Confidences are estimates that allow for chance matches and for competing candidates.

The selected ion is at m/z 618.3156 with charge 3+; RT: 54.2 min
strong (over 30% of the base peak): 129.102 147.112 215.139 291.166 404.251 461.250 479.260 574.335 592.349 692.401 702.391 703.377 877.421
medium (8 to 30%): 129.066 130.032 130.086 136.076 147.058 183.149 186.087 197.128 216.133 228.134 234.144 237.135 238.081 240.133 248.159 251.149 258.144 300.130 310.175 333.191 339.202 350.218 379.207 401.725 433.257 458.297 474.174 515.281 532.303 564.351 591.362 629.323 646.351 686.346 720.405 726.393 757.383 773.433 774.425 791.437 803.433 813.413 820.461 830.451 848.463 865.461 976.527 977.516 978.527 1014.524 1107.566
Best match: EIVHIQAGQC(pam)GNQIGSK, favoured
Precursor neutral mass: 1851.925 Da
Interpreted peaks: y7+ at 703.377, y1-H2O+ at 129.102, y8+ at 877.421, y3+ at 291.166, b6-H2O+ at 702.391, b4-H2O+ at 461.250, b4+ at 479.260, y4+ at 404.251, b5-H2O+ at 574.335, b5+ at 592.349, a2+ at 215.139, y1+ at 147.112, b7-H2O+ at 773.433, b6+ at 720.405, b8+ at 848.463, b9+ at 976.527, b7+ at 791.437, y1-NH3+ at 130.086, y6+ at 646.351, int. QC(pam)GN at 474.174, int. VH at 237.135, int. AG at 129.066, y5-NH3++ at 258.144, y5-NH3+ at 515.281, int. GNQ at 300.130, y2+ at 234.144, b8-H2O+ at 830.451, b4++ at 240.133, int. HIQ at 379.207, int. IVH at 350.218, y6-NH3+ at 629.323, int. GQ at 186.087, y7-NH3+ at 686.346, b7-NH3+ at 774.425, a5+ at 564.351, int. HI at 251.149, y5+ at 532.303, a8+ at 820.461, y2-H2O+ at 216.133

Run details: Sample source (organism): Mytilus edulis. Sample details: material: digestive gland mitochondria; extract: phosphoprotein enrichment; treatment: hypoxia-reoxygenation (10 min anoxia, 15 min reoxygenation). Digestion of the proteins employed trypsin. These spectra were measured on Q Exactive.